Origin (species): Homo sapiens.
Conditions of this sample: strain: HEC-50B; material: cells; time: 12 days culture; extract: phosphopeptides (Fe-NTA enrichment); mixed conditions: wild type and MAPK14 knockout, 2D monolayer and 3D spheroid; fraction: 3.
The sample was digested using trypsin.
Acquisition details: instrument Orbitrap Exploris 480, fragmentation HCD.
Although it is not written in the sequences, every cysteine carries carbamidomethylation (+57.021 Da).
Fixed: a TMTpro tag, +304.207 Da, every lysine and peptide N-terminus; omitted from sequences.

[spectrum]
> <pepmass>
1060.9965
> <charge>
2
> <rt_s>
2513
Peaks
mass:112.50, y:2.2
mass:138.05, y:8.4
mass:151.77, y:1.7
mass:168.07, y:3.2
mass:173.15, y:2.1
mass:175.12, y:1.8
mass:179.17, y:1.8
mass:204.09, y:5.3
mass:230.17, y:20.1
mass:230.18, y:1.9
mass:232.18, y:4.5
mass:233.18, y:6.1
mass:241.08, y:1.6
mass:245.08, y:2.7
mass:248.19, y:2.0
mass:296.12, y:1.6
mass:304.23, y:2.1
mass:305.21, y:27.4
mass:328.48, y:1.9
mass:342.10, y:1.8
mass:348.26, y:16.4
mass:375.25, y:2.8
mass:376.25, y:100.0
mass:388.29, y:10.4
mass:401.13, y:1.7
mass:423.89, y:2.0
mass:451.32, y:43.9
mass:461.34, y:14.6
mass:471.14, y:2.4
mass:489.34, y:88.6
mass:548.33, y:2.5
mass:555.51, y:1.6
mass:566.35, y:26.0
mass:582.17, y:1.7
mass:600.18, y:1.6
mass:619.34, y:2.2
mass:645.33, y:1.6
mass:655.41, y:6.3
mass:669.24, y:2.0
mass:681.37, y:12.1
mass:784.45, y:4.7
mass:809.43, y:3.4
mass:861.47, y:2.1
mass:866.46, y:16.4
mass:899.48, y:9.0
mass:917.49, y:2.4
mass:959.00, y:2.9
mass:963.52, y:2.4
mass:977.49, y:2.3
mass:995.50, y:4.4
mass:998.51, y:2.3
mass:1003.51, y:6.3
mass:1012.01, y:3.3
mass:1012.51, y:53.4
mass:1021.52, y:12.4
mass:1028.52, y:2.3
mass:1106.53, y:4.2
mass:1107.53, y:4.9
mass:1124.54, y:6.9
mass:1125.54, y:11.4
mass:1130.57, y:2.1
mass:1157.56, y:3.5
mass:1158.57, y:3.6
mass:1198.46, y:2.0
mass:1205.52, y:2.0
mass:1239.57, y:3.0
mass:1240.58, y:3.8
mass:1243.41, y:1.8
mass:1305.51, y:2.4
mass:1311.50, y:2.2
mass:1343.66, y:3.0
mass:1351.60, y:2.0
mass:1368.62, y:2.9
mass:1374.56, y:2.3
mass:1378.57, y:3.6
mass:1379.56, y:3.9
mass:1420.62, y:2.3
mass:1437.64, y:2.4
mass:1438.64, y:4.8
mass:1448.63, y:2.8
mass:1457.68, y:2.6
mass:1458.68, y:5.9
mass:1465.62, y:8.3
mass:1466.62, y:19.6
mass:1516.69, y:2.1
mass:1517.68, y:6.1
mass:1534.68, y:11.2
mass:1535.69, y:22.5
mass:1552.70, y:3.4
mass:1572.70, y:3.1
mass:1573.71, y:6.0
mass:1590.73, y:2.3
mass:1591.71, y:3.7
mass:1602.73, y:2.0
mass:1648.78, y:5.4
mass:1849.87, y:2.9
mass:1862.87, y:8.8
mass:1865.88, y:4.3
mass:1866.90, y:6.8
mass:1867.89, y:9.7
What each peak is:
| m/z | ion |
|---|---|
| 451.32 | y1 |
| 566.35 | y2 |
| 681.37 | y3 |
| 809.43 | y4 |
| 866.46 | y5 |
| 995.50 | y6 |
| 1124.54 | y7 |
| 1239.57 | y8 |
| 1368.62 | y9 |
| 376.25 | b1 |
| 489.34 | b2 |
| 548.33 | y2-H2O |
| 977.49 | y6-H2O |
| 1106.53 | y7-H2O |
| 1437.64 | y10-H3PO4 |
| 1534.68 | y11-H3PO4 |
| 655.41 | b4-H3PO4 |
| 784.45 | b5-H3PO4 |
| 899.48 | b6-H3PO4 |
| 1028.52 | b7-H3PO4 |
| 1157.56 | b8-H3PO4 |
| 1457.68 | b11-H3PO4 |
| 1572.70 | b12-H3PO4 |
| 348.26 | a1 |
| 461.34 | a2 |
| 1012.01 | precursor-H3PO4++ |
| 245.08 | int(ED) |
| 305.21 | cleaved tag |
| 1107.53 | y7-H2O M+1 |
| 1158.57 | b8-H3PO4 M+1 |
| 1240.58 | y8 M+1 |
Rank 1: ALPS(+79.97)EDEEGQDDK
Probability: 0.99
Modified residues: phosphorylation on S4
Molecular formula: C73[13C]14H140N17[15N]4O37P
Calculated monoisotopic mass: 2119.9808 Da
Explained intensity: 55%
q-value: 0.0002
Protein: Nesprin-1 (SYNE1, Q8NF91)
Position in protein: 8302-8314
Protein's organism: Homo sapiens
Observed mass: 2119.978 Da
Residues whose order the peaks leave open: P3-S4